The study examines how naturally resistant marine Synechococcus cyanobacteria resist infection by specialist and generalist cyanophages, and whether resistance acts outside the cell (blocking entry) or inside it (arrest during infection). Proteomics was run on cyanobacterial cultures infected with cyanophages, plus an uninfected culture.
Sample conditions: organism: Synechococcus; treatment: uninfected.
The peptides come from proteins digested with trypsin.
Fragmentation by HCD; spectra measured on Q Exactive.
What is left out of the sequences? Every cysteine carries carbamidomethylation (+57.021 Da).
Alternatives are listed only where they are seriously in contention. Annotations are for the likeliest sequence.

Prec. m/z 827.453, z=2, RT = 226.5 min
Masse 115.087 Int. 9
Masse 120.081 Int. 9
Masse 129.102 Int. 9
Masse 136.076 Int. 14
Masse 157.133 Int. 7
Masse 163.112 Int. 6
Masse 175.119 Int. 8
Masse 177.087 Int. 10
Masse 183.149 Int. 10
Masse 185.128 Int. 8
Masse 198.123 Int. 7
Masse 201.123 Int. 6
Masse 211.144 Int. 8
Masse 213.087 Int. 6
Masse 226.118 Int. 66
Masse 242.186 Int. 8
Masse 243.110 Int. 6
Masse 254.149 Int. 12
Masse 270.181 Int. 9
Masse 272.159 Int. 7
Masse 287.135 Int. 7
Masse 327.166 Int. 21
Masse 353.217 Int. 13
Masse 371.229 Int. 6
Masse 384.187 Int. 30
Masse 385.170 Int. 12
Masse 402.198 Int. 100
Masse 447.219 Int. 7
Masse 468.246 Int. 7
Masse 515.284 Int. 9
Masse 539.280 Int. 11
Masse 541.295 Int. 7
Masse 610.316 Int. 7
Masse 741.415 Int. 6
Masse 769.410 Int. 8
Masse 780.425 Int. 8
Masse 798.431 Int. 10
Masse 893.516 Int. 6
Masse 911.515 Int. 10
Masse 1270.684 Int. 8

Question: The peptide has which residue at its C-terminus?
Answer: That is glycine (G).

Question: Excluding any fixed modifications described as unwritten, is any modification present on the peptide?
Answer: The answer is no.

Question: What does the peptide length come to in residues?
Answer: Residues: 17.

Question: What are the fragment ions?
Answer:
y2+ +TG: 177.087
y4+ +PQ: 402.198
y5+ +L: 515.284
b2+ +AL: 185.128
b3+ +S: 272.159
b4+ +V: 371.229
b8+: 741.415
b9+ +G: 798.431
b10+ +L: 911.515
y3-H2O+: 287.135
y4-H2O+: 384.187
y4-NH3+: 385.170
b3-H2O+: 254.149
b4-H2O+: 353.217
b9-H2O+: 780.425
b10-H2O+: 893.516
a2+: 157.133
int. LP-CO: 183.149
int. PQ-CO: 198.123
int. LS: 201.123
int. LP: 211.144
int. PQ: 226.118
int. PQT: 327.166

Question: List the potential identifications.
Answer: ALSVLDAAGLIDLPQTG
How sure: high
Also possible: -

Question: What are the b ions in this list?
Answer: b2, b3, b4, b8, b9 and b10.

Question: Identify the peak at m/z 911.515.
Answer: The annotation at m/z 911.515 is b10+, which stands for the first 10 residues (ALSVLDAAGL), charge 1+.

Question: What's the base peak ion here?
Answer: Identity of m/z 402.198: y4+ - the last 4 residues (PQTG), charge 1+.

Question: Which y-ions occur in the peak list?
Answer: y2, y4 and y5.